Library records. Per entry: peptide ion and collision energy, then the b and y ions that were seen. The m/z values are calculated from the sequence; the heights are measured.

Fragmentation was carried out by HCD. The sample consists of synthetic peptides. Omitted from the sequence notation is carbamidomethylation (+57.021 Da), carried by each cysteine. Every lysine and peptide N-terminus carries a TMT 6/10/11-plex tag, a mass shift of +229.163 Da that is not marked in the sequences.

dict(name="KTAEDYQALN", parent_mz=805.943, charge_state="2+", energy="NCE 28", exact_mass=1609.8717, mz_values=np.array([133.061,246.145,317.182,502.295,583.827,587.428,608.304,647.856,683.374,739.916,888.555,1003.582,1166.646,1294.704,1365.741]), intensity_values=np.array([3,4,1,19,5,1,1,41,100,60,1,4,2,3,2]), assignment=["y1","y2","y3","b5^2","b6^2","b1","y5","b7^2","b8^2","b9^2","b4","b5","b6","b7","b8"])

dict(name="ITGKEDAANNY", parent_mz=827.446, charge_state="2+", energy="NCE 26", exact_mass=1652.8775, mz_values=np.array([296.124,343.254,410.167,444.302,494.316,501.323,551.829,552.241,587.348,622.866,679.888,736.909,858.581,987.624,1102.651,1153.569,1173.688,1210.590,1244.725,1311.638,1358.768]), intensity_values=np.array([1,12,2,4,7,2,100,3,13,23,39,67,2,2,7,1,3,8,5,21,4]), assignment=["y2","b1","y3","b2","b5^2","b3","b6^2","y5","b7^2","b8^2","b9^2","b10^2","b4","b5","b6","y8","b7","y9","b8","y10","b9"])

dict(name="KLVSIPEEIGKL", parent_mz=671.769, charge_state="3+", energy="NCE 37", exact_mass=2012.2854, mz_values=np.array([294.218,350.760,400.294,443.810,489.360,500.352,507.805,546.381,548.878,587.428,613.400,657.398,659.465,677.921,700.512,734.463,762.974,788.508,799.581,886.613,917.551,999.697,1014.603,1127.687,1214.719,1354.835]), intensity_values=np.array([7,17,37,100,8,28,6,40,1,8,9,2,19,10,6,2,1,15,9,20,10,9,39,1,3,1]), assignment=["b1^2","b2^2","b3^2","b4^2","y2","b5^2","y7^2","y3","b6^2","b1","b7^2","y10^2","y4","b8^2","b2","b9^2","b10^2","y5","b3","b4","y6","b5","y7","y8","y9","b8"])